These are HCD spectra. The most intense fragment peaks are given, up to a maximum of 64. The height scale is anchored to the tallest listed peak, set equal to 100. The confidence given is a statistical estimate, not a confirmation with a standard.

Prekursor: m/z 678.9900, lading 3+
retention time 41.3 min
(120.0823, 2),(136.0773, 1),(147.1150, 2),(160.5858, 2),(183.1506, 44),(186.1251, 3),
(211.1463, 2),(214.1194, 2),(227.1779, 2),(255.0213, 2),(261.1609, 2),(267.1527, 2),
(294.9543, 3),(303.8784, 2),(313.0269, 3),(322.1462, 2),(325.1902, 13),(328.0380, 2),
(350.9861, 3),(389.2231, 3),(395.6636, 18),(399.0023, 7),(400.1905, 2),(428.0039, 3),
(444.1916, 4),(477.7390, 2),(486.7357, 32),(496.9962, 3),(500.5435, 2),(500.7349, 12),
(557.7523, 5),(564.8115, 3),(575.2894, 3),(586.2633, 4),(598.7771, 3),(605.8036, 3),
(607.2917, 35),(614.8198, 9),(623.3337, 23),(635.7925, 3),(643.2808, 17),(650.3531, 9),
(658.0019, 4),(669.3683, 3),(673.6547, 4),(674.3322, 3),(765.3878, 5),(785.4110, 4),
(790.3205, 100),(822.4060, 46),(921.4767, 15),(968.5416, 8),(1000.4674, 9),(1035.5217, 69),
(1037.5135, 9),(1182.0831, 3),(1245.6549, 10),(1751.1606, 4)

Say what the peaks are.
y1 147.12, y6 650.35, y7 765.39, y8 822.41, y9 921.48, y10 1035.52, y12 1245.65, y12^2 623.33, b2^2 136.08, b3 400.19, b5 586.26, b6 643.28, b6^2 322.15, b7 790.32, b7^2 395.66, b8^2 444.19, b9 1000.47, b9^2 500.73, b10^2 557.75, b11^2 607.29, b12^2 635.79, y12-17^2 614.82, b11-17^2 598.78, int(PI-28) 183.15, int(NV-28) 186.13, int(PI) 211.15, int(NV) 214.12, int(LF) 261.16, int(PIN) 325.19, F immonium 120.08

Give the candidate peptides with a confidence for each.
RNEADGM[Oxidation]PINVGDGGLFEK (90%)

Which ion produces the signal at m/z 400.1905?
The peak at m/z 400.1905 belongs to b3, i.e. the first 3 residues (RNE), charge 1+.